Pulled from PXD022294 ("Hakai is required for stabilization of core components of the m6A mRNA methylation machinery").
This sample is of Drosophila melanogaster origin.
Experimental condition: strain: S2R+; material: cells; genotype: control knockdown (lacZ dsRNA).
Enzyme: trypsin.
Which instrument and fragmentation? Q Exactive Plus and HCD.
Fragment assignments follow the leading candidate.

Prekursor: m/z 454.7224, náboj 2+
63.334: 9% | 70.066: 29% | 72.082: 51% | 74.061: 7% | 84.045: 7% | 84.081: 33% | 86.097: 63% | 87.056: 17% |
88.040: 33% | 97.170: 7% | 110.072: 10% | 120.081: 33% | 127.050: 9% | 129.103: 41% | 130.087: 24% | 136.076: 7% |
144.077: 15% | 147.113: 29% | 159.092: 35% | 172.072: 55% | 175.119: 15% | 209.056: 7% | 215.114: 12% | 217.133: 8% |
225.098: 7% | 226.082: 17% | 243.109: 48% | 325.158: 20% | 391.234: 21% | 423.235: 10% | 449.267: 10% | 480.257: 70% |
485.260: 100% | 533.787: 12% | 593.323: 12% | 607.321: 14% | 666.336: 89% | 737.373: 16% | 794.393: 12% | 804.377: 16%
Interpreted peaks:
666.336 y5
480.257 y4
172.072 b2
243.109 b3
159.092 immonium W
120.081 immonium F
325.158 y5-NH3^2
87.056 a1
226.082 b3-NH3
737.373 y6
175.119 y1
144.077 a2
215.114 a3
794.393 y7
423.235 y3
74.061 immonium T
225.098 b3-H2O
Ranking:
* NGAWGTFR 0.99
Modified residues: none | Formula: C41H57N13O11 | Share of listed intensity explained: 47% | Neutral mass: 907.430 Da | Residues the ladder does not order: T6-F7